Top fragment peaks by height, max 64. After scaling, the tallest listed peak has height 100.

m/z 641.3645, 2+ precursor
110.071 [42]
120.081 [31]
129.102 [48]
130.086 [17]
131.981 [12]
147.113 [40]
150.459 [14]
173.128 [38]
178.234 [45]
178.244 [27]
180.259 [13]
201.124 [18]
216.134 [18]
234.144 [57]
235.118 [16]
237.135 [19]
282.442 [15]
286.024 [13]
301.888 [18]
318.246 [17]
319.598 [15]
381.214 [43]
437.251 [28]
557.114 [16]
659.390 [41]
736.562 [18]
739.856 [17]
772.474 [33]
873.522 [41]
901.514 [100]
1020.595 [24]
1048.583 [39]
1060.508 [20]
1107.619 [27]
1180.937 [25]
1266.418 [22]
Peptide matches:
1) FRELIIEFSK - 0.99
Formula: C61H96N14O16
Precursor error: +1.2 ppm
Matched intensity: 52%
Protein match: Epidermal growth factor receptor (EGFR, P00533)
Neutral mass: 1280.714 Da
Residues whose order the peaks leave open: F1-I5
Peak annotations:
120.08 immonium F
129.10 y1-H2O+
130.09 y1-NH3+
147.11 y1+
216.13 y2-H2O+
234.14 y2+
381.21 y3+
659.39 b5+
772.47 b6+
873.52 a7+
901.51 b7+
1020.60 a8+
1048.58 b8+

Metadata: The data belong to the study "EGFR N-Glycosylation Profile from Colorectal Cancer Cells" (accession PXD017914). The sample comes from Homo sapiens. Recorded for this sample: material: EGFR immunoprecipitate from colorectal cancer cells (in-gel digest); extract: EGFR immunoprecipitation, ~170 kDa gel band. Proteolytic enzyme: trypsin. Acquired on Orbitrap Fusion with HCD.